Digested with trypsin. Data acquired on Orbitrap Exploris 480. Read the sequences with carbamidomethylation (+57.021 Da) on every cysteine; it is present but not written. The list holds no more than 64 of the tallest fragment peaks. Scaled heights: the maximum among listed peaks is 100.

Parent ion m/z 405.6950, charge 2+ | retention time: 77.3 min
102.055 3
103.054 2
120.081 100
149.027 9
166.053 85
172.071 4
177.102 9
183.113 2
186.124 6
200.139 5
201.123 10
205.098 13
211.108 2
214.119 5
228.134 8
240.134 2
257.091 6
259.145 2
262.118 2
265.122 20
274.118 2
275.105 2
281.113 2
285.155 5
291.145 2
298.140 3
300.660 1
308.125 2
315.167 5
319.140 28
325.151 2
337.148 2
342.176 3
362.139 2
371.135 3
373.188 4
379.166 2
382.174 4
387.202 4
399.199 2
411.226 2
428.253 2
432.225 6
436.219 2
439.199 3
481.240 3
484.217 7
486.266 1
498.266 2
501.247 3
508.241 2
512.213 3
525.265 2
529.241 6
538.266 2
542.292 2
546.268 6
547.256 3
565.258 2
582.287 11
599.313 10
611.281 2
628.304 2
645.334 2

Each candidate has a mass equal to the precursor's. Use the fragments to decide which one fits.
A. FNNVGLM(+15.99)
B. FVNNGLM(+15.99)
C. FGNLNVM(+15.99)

Option: C; peptide: FGNLNVM(+15.99). Matched ions (b and y): 3 for A, 2 for B and 8 for C.

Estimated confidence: 98%
Fragment ions: 166.053 y1, 265.122 y2, 379.166 y3, 205.098 b2, 319.140 b3, 432.225 b4, 546.268 b5, 645.334 b6, 102.055 y1-CH4SO, 201.123 y2-CH4SO, 315.167 y3-CH4SO, 362.139 y3-NH3, 428.253 y4-CH4SO, 542.292 y5-CH4SO, 599.313 y6-CH4SO, 529.241 b5-NH3, 628.304 b6-NH3, 177.102 a2, 291.145 a3, 172.071 internal GN, 186.124 internal NV-CO, 200.139 internal NL-CO, 214.119 internal NV, 228.134 internal NL, 285.155 internal GNL, 342.176 internal NLN, 399.199 internal GNLN, 120.081 imm. F